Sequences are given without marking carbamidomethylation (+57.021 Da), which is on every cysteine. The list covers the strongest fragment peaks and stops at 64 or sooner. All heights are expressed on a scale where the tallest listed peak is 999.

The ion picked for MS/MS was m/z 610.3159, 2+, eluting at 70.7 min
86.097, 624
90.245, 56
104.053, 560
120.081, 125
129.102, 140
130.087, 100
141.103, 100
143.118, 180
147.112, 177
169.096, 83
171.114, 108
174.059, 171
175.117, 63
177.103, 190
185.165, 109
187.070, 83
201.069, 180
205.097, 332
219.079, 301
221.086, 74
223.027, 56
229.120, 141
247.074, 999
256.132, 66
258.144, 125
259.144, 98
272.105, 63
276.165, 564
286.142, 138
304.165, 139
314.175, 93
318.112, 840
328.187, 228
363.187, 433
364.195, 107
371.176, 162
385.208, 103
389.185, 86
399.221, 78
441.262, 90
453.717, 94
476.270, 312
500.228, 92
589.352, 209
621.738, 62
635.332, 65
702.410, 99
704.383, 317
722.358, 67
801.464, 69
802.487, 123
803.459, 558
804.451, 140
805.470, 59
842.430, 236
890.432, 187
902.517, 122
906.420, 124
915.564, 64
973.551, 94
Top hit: MDAVVDILSEK 0.99
Chemical formula: C52H90N12O19S
Monoisotopic mass: 1218.6166 Da
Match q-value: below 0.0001
Protein match: Arginine--tRNA ligase (argS, Q04I94)
Position in protein: 263-273
Precursor neutral mass: 1218.617 Da
Fragment ions:
86.097, 624 immonium L/I
90.245, 56 none
104.053, 560 immonium M
120.081, 125 none
129.102, 140 y1-H2O
130.087, 100 y1-NH3
141.103, 100 none
143.118, 180 internal AV-CO
147.112, 177 y1
169.096, 83 none
171.114, 108 internal AV
174.059, 171 none
175.117, 63 none
177.103, 190 none
185.165, 109 none
187.070, 83 internal DA
201.069, 180 none
205.097, 332 none
219.079, 301 a2
221.086, 74 none
223.027, 56 none
229.120, 141 none
247.074, 999 b2
256.132, 66 none
258.144, 125 y2-H2O
259.144, 98 none
272.105, 63 none
276.165, 564 none
286.142, 138 none
304.165, 139 none
314.175, 93 none
318.112, 840 b3
328.187, 228 internal VDI
363.187, 433 y3
364.195, 107 none
371.176, 162 none
385.208, 103 internal DAVV
389.185, 86 none
399.221, 78 none
441.262, 90 none
453.717, 94 none
476.270, 312 y4
500.228, 92 none
589.352, 209 y5
621.738, 62 none
635.332, 65 none
702.410, 99 none
704.383, 317 y6
722.358, 67 none
801.464, 69 none
802.487, 123 none
803.459, 558 y7
804.451, 140 none
805.470, 59 none
842.430, 236 none
890.432, 187 none
902.517, 122 y8
906.420, 124 none
915.564, 64 none
973.551, 94 y9

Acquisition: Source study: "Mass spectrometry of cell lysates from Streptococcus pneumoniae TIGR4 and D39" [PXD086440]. Species listed for the study: Streptococcus pneumoniae TIGR4 and Streptococcus pneumoniae D39. The peptides come from proteins digested with trypsin. What were the spectra measured on? Q Exactive HF.